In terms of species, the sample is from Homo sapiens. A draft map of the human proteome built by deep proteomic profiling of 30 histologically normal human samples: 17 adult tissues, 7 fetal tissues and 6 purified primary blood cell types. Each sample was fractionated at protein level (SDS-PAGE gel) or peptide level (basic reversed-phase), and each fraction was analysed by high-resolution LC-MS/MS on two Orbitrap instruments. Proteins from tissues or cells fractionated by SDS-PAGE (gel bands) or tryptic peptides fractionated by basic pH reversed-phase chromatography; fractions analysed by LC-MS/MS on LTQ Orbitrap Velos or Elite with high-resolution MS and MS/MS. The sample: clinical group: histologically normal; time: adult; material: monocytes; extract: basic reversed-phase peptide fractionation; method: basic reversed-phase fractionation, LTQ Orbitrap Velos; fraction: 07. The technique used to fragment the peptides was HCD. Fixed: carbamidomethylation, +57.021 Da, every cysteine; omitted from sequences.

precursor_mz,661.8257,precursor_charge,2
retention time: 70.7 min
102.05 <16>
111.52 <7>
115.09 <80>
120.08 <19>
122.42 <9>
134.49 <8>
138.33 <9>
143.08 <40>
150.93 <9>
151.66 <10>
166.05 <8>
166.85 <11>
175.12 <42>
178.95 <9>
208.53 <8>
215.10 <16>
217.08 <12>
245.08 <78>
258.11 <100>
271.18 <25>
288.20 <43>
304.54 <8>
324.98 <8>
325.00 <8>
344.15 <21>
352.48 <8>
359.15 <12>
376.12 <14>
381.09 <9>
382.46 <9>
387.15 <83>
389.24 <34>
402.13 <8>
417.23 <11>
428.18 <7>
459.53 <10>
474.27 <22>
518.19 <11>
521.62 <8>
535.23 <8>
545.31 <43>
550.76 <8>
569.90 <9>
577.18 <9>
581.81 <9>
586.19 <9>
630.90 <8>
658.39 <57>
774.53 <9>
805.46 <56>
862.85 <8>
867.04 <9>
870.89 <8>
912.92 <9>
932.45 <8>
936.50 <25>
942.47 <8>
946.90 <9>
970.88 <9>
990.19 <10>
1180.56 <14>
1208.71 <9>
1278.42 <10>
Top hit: (carb)-VDEMFLAGEIR (99%)
PTMs: carbamylation on the N-terminus
Monoisotopic mass: 1321.6336 Da
Mass error: +2.4 ppm
Residues the ladder does not order: G8-E9
Interpreted peaks:
| m/z | ion |
|---|---|
| 102.05 | imm(E) |
| 115.09 | a1 |
| 120.08 | imm(F) |
| 143.08 | b1 |
| 175.12 | y1 |
| 217.08 | int DE-CO |
| 245.08 | int DE |
| 258.11 | b2 |
| 271.18 | y2-NH3 |
| 288.20 | y2 |
| 359.15 | a3 |
| 376.12 | int DEM |
| 387.15 | b3 |
| 474.27 | y4 |
| 518.19 | b4 |
| 545.31 | y5 |
| 658.39 | y6 |
| 805.46 | y7 |
| 936.50 | y8 |
| 1180.56 | y10 |